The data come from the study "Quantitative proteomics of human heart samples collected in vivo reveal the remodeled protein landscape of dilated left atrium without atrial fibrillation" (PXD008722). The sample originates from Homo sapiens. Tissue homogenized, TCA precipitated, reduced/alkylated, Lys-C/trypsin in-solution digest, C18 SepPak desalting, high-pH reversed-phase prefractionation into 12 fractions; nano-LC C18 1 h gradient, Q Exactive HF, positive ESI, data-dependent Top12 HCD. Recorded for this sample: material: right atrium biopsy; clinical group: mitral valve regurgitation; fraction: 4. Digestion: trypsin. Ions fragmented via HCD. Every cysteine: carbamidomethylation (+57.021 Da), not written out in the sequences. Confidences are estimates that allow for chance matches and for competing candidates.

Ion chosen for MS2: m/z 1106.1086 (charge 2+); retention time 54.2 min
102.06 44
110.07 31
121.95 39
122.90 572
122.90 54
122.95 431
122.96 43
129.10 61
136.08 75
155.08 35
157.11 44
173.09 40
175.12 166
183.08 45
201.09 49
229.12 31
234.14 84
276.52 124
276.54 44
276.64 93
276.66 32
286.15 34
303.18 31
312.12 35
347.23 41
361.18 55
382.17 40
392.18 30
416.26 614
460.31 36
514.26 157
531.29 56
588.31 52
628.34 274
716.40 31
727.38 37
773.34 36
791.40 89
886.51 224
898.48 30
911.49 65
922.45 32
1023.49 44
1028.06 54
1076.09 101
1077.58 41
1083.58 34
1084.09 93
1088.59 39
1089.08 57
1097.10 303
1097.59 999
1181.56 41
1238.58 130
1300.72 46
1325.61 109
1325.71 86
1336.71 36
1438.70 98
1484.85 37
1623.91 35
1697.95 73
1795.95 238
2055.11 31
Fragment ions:
* 175.12 = y1
* 303.18 = y3
* 416.26 = y4
* 531.29 = y5
* 588.31 = y6
* 716.40 = y7
* 886.51 = y9
* 1300.72 = y13
* 1484.85 = y15
* 1697.95 = y17
* 2055.11 = y20
* 1028.06 = y20^2+
* 286.15 = b2
* 514.26 = b4
* 727.38 = b6
* 911.49 = b8
* 1083.58 = b10
* 1325.71 = b12
* 1623.91 = b15
* 1795.95 = b17
* 898.48 = b17^2+
* 157.11 = y1-H2O
* 1097.10 = precursor-H2O^2+
* 1097.59 = precursor-NH3^2+
* 155.08 = internal TA-H2O
* 173.09 = internal TA
* 229.12 = internal EV
* 102.06 = immonium E
Rank 1: REVENVAITALEGLKGDLAGR (0.99)
Modifications: none
Calculated mass: 2210.2019 Da
Intensity explained: 53%
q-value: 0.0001
Protein match: Creatine kinase S-type, mitochondrial (CKMT2, P17540)
Residues: 186-206
Precursor neutral mass: 2210.203 Da
Order not shown by the fragments: V3-E4, N5-V6, A7-I8, T9-A10, L11-E12, G13-L14, A19-G20